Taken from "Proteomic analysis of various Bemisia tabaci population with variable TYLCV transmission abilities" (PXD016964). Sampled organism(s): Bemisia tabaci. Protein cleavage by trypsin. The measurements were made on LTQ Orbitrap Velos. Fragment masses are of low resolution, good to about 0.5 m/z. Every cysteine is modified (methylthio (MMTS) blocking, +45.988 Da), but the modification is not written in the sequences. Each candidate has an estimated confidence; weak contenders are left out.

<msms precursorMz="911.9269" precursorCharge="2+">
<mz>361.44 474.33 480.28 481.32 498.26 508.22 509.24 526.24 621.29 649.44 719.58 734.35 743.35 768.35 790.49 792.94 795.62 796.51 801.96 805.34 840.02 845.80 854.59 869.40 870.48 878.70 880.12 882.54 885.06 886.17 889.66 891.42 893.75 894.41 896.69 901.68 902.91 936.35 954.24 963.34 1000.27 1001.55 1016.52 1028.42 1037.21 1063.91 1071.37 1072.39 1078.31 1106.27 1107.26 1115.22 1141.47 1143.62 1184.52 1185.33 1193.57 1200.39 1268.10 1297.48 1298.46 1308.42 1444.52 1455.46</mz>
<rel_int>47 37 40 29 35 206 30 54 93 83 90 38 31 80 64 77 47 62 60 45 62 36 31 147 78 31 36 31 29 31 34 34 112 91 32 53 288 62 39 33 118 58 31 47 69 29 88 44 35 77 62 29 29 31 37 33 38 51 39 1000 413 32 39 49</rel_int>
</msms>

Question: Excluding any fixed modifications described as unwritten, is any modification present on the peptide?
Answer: No modifications to list.

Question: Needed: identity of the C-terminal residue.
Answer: Arginine [R].

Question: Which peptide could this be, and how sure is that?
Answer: YGFGTPEAMTFFIGER 99%

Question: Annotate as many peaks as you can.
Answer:
ion	m/z
y4	474.33
a5	498.26
b5-18	508.22
b5-18 isotope	509.24
b5	526.24
y5	621.29
y11^2	649.44
y13-18^2	719.58
b7-18	734.35
y6	768.35
y14^2	801.96
b8-18	805.34
y7	869.40
y7 isotope	870.48
precursor-18^2	902.91
b9-18	936.35
b9	954.24
y8	1000.27
y9	1071.37
y9 isotope	1072.39
b11-18	1184.52
b11-18 isotope	1185.33
y10	1200.39
y11	1297.48
y11 isotope	1298.46
b13-18	1444.52